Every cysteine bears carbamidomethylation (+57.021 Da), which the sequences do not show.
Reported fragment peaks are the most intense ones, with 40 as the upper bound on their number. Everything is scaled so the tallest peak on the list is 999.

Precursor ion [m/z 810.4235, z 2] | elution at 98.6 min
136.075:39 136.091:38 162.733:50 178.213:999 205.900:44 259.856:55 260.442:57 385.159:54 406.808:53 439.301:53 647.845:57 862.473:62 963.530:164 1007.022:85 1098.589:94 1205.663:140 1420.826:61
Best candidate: [Acetyl]-ADSVK[GG]TFLQDLAR
Estimated probability: 90%
Mods: acetylation on the N-terminus and a diglycine remnant of ubiquitin on K5 | Formula: C70H114N20O24 | Theoretical neutral mass: 1618.8315 Da | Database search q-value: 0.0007 | Source protein: Etoposide-induced protein 2.4 homolog (EI24, O14681) | Residues: 2-14 | Order taken from the database: A1-V4, F7-R13
Labelled peaks: 862.473: y7; 963.530: y8; 1205.663: y9

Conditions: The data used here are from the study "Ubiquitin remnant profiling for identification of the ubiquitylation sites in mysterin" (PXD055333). Species sampled: Homo sapiens. Experimental condition: strain: HEK293T; material: cells; genotype: mysterin RING finger mutant (H4014N) overexpression; extract: K-ε-GG ubiquitin remnant peptide enrichment. The protease here was trypsin. The instrument was Orbitrap Fusion Lumos, and the fragmentation method was HCD.